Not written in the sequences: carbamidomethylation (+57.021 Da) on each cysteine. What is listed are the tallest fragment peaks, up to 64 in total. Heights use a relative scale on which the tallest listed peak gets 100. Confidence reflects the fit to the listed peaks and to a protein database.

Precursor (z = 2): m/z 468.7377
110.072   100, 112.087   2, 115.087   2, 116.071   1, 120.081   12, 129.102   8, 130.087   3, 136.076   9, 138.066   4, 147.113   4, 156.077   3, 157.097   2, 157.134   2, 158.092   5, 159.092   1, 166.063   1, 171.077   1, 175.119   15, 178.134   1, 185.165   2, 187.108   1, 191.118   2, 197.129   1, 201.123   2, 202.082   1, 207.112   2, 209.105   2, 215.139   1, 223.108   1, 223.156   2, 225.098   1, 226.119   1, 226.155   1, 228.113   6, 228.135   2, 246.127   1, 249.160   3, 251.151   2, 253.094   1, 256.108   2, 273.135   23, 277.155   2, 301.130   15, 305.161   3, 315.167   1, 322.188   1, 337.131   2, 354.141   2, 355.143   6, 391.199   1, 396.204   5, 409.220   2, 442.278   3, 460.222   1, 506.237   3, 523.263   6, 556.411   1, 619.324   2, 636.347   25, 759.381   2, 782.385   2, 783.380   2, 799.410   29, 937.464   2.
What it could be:
1) HYINSFR (confidence 99%)
PTMs: none
Precursor mass error: -0.5 ppm
Backbone bonds with an ion: 6 of 6
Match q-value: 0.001
Residues whose order the peaks leave open: none
Peak assignments: 110.07 (H immonium), 112.09 (R-NH3 immonium), 120.08 (F immonium), 136.08 (Y immonium), 158.09 (y1-NH3), 175.12 (y1), 202.08 (internal NS), 228.14 (internal IN), 249.16 (internal YI-CO), 273.14 (a2), 277.16 (internal YI), 301.13 (b2), 305.16 (y2-NH3), 315.17 (internal INS), 322.19 (y2), 391.20 (internal YIN), 396.20 (b3-H2O), 409.22 (y3), 460.22 (p-NH3++), 506.24 (y4-NH3), 523.26 (y4), 619.32 (y5-NH3), 636.35 (y5), 782.39 (y6-NH3), 799.41 (y6)

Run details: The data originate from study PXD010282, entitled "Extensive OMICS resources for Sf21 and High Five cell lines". Species in the dataset: Spodoptera frugiperda and Trichoplusia ni. The sample: strain: Sf21; material: cells; extract: tryptic peptides, high pH reversed-phase prefractionated; method: MaxQuant Andromeda peak list, HCD FTMS. Digested with trypsin. Fragments with a clear isotope pattern were recalculated as singly charged ions.